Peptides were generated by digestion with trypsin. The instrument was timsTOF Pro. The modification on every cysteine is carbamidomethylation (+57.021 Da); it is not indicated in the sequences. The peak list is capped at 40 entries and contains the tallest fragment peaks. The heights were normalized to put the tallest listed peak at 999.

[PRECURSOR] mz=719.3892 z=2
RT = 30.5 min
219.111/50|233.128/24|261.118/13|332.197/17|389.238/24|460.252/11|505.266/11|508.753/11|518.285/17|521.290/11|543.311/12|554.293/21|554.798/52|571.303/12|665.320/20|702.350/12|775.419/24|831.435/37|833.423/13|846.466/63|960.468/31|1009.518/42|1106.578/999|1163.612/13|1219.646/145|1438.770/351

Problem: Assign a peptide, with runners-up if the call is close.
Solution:
  AFIPYAKEELEK	99%

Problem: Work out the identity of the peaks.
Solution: 1106.578: y9, 1219.646: y10, 846.466: y7, 219.111: b2, 1009.518: y8, 389.238: y3, 775.419: y6, 518.285: y4, 332.197: b3, 505.266: y8^2+, 460.252: PYAK internal